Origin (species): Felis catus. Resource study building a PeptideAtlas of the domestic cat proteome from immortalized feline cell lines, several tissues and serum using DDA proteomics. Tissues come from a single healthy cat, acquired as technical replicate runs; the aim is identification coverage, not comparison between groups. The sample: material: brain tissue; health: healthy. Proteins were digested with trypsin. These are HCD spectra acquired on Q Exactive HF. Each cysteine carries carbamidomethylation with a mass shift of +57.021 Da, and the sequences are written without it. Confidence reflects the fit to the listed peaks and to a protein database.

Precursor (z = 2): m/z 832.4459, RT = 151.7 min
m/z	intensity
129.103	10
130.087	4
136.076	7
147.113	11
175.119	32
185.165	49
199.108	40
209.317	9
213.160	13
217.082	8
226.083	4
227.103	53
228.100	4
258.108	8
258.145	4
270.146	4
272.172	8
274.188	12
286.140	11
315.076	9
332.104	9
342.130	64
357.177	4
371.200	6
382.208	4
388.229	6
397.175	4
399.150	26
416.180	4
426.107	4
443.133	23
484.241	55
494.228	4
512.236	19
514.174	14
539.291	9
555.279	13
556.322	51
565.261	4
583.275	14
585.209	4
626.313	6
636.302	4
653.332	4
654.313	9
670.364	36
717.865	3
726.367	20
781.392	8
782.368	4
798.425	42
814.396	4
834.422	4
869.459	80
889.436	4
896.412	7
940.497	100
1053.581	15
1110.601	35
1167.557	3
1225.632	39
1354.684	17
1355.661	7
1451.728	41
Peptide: VIPEDGLAAQNPANVR (99%)
Formula: C71H118N22O24
Error: +5.0 ppm
Matched intensity: 75%
Cleavages seen: 13 of 15
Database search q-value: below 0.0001
Observed mass: 1662.877 Da
Residues whose order the peaks leave open: V1-I2, P12-A13
Assignments: 175.12 is y1; 185.17 is a2; 199.11 is int. PE-CO; 213.16 is b2; 227.10 is int. PE; 274.19 is y2; 286.14 is int. DGL; 342.13 is int. PED; 357.18 is int. DGLA; 382.21 is int. PANV; 388.23 is y3; 399.15 is int. PEDG; 512.24 is int. PEDGL; 539.29 is y5-NH3; 556.32 is y5; 583.28 is int. PEDGLA; 653.33 is y6-NH3; 670.36 is y6; 726.37 is y14++; 781.39 is y7-NH3; 798.43 is y7; 869.46 is y8; 940.50 is y9; 1053.58 is y10; 1110.60 is y11; 1225.63 is y12; 1354.68 is y13; 1451.73 is y14